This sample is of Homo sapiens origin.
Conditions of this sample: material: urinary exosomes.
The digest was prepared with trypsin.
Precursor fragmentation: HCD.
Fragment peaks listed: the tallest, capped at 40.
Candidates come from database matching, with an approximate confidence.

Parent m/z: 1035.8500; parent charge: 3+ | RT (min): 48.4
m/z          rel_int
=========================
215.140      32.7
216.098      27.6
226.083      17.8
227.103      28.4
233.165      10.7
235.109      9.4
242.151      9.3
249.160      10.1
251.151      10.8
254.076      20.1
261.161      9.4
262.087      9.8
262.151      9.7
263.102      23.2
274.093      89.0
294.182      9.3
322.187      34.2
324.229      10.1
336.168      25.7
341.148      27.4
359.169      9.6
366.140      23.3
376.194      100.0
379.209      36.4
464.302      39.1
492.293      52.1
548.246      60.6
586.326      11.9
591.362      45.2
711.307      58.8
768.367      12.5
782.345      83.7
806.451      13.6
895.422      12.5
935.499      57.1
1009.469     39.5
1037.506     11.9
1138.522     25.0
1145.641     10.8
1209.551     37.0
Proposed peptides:
- SQIAIVPQEPVLFNC(+57.02)SIAENIAYGDNSR | 90%
Modified residues: carbamidomethylation on C15 | Elemental formula: C135H213N37O45S | Share of listed intensity explained: 46% | Cleavages seen: 10 of 27 | Protein match: ATP-binding cassette sub-family B member 5 (ABCB5, Q2M3G0) | Residues: 1091-1118 | Taxon: Homo sapiens | Neutral mass: 3104.528 Da
Labelled peaks: y2 262.15, y3 376.19, y5 548.25, y6 711.31, y7 782.35, y8 895.42, y9 1009.47, y10 1138.52, y11 1209.55, b2 216.10, y3-17 359.17, internal-EP 227.10, internal-LF-28 233.17, internal-AY 235.11, internal-QI 242.15, internal-LF 261.16